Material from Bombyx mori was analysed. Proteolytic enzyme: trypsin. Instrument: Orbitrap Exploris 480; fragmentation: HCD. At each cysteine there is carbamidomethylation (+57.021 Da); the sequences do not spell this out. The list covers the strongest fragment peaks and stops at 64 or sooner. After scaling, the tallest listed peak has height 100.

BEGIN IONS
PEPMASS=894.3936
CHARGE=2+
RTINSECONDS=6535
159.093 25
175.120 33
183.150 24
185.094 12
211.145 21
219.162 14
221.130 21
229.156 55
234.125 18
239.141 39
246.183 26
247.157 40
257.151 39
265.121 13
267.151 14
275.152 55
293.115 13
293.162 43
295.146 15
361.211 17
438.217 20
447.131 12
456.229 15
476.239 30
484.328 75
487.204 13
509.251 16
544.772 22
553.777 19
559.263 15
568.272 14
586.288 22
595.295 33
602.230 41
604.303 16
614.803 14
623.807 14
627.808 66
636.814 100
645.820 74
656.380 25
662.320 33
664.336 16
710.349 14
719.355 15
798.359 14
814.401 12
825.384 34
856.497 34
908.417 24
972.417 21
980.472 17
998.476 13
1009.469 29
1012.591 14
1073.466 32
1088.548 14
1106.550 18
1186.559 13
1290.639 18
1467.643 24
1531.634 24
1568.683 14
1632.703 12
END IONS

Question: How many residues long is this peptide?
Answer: Length: 14 residues.

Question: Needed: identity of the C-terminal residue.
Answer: K = lysine.

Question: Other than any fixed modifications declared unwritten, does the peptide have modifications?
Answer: Yes, the peptide is modified: acetylation on the N-terminus and oxidation on M8.

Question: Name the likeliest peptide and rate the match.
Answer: (ac)-ITDDDLTM(ox)YWDDVK
How sure: fairly high
Lower-ranked matches: n/a

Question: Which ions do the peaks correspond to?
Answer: 159.093 [immonium W] | 229.156 [a2] | 239.141 [b2-H2O] | 246.183 [y2] | 257.151 [b2] | 361.211 [y3] | 476.239 [y4] | 487.204 [b4] | 602.230 [b5] | 662.320 [y5] | 798.359 [b7-H2O] | 825.384 [y6] | 908.417 [y7-CH4SO] | 972.417 [y7] | 1009.469 [y8-CH4SO] | 1073.466 [y8] | 1186.559 [y9] | 1467.643 [y12-CH4SO] | 1531.634 [y12] | 1568.683 [y13-CH4SO] | 1632.703 [y13]

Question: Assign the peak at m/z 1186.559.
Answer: Ion: y9. m/z: 1186.559. Corresponds to the last 9 residues (LTMYWDDVK), charge 1+.